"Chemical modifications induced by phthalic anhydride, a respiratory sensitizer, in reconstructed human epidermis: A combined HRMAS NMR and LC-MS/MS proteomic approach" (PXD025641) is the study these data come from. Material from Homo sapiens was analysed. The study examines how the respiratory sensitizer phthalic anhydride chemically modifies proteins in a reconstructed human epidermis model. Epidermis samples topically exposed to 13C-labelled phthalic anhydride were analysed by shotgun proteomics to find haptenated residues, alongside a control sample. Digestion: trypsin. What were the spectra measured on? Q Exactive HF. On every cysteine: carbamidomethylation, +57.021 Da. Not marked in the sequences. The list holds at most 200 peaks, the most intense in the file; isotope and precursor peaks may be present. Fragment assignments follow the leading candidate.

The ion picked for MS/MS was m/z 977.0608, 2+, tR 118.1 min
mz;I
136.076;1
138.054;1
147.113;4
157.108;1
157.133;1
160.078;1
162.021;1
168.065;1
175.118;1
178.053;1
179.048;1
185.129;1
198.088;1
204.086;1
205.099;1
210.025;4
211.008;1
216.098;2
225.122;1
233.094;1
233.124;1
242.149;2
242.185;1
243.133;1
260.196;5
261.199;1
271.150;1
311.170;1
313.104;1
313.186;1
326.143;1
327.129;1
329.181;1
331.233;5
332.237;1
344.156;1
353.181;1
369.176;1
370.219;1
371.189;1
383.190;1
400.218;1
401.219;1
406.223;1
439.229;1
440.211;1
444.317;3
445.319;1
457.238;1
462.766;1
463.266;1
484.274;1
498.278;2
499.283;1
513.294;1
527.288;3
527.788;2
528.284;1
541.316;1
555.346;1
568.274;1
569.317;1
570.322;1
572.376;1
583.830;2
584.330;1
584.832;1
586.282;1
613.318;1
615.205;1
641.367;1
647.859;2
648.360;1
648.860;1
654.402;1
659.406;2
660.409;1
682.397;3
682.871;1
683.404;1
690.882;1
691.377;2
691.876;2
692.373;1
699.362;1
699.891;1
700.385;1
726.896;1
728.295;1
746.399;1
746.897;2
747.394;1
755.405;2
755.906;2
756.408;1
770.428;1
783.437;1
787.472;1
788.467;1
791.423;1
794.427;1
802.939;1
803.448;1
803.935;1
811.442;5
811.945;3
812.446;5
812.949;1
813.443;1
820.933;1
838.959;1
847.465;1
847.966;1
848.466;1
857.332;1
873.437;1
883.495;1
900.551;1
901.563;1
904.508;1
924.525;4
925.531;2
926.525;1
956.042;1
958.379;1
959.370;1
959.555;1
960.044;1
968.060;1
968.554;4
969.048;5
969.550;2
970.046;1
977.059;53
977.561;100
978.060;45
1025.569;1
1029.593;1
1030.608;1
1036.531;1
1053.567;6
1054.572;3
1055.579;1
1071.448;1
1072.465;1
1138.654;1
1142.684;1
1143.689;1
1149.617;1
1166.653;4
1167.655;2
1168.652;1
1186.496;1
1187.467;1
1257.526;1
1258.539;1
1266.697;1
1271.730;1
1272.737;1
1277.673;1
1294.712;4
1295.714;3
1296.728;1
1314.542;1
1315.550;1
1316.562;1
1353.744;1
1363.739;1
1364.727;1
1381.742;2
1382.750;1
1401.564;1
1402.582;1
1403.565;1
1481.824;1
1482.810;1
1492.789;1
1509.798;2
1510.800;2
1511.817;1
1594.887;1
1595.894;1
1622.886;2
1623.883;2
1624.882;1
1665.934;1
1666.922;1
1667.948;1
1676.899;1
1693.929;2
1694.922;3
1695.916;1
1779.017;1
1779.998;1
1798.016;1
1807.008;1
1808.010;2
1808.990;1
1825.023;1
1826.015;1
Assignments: 147.113 y1+, 260.196 y2+, 331.233 y3+, 444.317 y4+, 572.376 y5+, 659.406 y6+, 787.472 y7+, 900.551 y8+, 1029.593 y9+, 1142.684 y10+, 1271.730 y11+, 271.150 b2+, 370.219 b3+, 498.278 b4+, 569.317 b5+, 682.397 b6+, 811.442 b7+, 924.525 b8+, 462.766 b8++, 1053.567 b9+, 527.288 b9++, 1166.653 b10+, 583.830 b10++, 1294.712 b11+, 647.859 b11++, 1381.742 b12+, 691.377 b12++, 1509.798 b13+, 755.405 b13++, 1622.886 b14+, 1693.929 b15+, 847.465 b15++, 1807.008 b16+, 242.185 y2-H2O+, 555.346 y5-NH3+, 1665.934 y15-NH3+, 1779.998 y16-NH3+, 1149.617 b10-NH3+, 1277.673 b11-NH3+, 1363.739 b12-H2O+, 746.399 b13-H2O++, 746.897 b13-NH3++, 802.939 b14-H2O++, 1676.899 b15-NH3+, 838.959 b15-NH3++, 541.316 a5+, 654.402 a6+, 1025.569 a9+, 1138.654 a10+, 1353.744 a12+, 1594.887 a14+, 1779.017 a16+, 968.060 precursor-H2O++, 968.554 precursor-NH3++, 977.059 precursor++, 157.133 internal-AL-CO, 185.129 internal-AL, 198.088 internal-QS-H2O, 216.098 internal-QS, 225.122 internal-LE-H2O, 242.149 internal-LQ, 243.133 internal-LE, 311.170 internal-LQS-H2O, 313.186 internal-QAL, 326.143 internal-QSQ-H2O, 329.181 internal-LQS, 344.156 internal-QSQ, 353.181 internal-ELQ-H2O, 371.189 internal-ELQ, 400.218 internal-SQLA, 457.238 internal-LQSQ, 484.274 internal-IELQ, 261.199 y2+ M+1, 332.237 y3+ M+1, 401.219 internal-SQLA M+1, 445.319 y4+ M+1, 463.266 b8++ M+1, 499.283 b4+ M+1, 527.788 b9++ M+1, 570.322 b5+ M+1, 584.330 b10++ M+1, 584.832 b10++ M+2, 648.360 b11++ M+1, 648.860 b11++ M+2, 660.409 y6+ M+1, 683.404 b6+ M+1, 691.876 b12++ M+1, 692.373 b12++ M+2, 747.394 b13-NH3++ M+1, 755.906 b13++ M+1, 756.408 b13++ M+2, 803.448 b14-H2O++ M+1, 847.966 b15++ M+1, 848.466 b15++ M+2, 925.531 b8+ M+1, 969.048 precursor-NH3++ M+1, 969.550 precursor-NH3++ M+2, 970.046 precursor-NH3++ M+3, 977.561 precursor++ M+1, 978.060 precursor++ M+2, 1054.572 b9+ M+1, 1055.579 b9+ M+2, 1143.689 y10+ M+1, 1167.655 b10+ M+1, 1168.652 b10+ M+2, 1272.737 y11+ M+1, 1295.714 b11+ M+1, 1296.728 b11+ M+2, 1382.750 b12+ M+1, 1510.800 b13+ M+1, 1595.894 a14+ M+1, 1623.883 b14+ M+1, 1624.882 b14+ M+2, 1694.922 b15+ M+1, 1695.916 b15+ M+2, 1808.010 b16+ M+1
What it could be:
1. RNVQALEIELQSQLALK | almost certain
Chemical formula: C85H149N25O27
Precursor mass error: +0.8 ppm
Share of listed intensity explained: 87%
Cleavages seen: 15 of 16
Protein match: Keratin, type I cytoskeletal 10 (KRT10, P13645)
Organism: Homo sapiens
Neutral mass: 1952.107 Da